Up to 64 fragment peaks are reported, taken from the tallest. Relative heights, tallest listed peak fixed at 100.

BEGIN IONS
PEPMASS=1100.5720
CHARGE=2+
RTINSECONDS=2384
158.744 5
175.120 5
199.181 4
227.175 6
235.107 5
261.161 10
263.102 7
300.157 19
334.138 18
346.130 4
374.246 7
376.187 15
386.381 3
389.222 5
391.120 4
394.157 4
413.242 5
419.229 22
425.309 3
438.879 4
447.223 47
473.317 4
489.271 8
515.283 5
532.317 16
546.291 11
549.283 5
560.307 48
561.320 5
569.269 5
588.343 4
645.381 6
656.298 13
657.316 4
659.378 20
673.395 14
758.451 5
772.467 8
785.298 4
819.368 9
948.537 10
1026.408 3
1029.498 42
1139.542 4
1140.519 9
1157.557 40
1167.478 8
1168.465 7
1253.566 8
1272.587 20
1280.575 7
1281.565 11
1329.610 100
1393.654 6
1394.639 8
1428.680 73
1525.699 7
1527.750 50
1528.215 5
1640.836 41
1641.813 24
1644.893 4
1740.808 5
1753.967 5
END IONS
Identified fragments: y1 +R at 175.120, y5 at 569.269, y6 +S at 656.298, y7 +Y at 819.368, y9 +PI at 1029.498, y10 +Q at 1157.557, y11 +D at 1272.587, y12 +G at 1329.610, y13 +V at 1428.680, y14 +V at 1527.750, y15 +I at 1640.836, b3 +IAD at 300.157, b4 +F at 447.223, b5 +I at 560.307, b6 +I at 673.395, b7 +V at 772.467, y10-H2O at 1139.542, y10-NH3 at 1140.519, a4 at 419.229, a5 at 532.317, internal-II-CO at 199.181, internal-II at 227.175, internal-DF-CO at 235.107, internal-FI at 261.161, internal-DF at 263.102, internal-ADF at 334.138, internal-FII at 374.246, internal-DFI at 376.187, internal-FIIV at 473.317, internal-DFII at 489.271
Peptide: IADFIIVVGDQPIYSSGYSR
Assignment confidence: possible
Other candidates: IADFLIVVGDQPIYSSGYSR (possible)
Measured neutral mass: 2199.129 Da

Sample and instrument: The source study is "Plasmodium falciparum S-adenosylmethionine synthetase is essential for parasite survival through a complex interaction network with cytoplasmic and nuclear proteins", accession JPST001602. Recorded for this sample: organism: Plasmodium falciparum; strain: NF54; extract: streptavidin pull-down of biotinylated proteins; method: nanoLC-MS/MS Orbitrap Exploris 480 DDA positive mode. Digestion of the proteins employed trypsin. The technique used to fragment the peptides was HCD.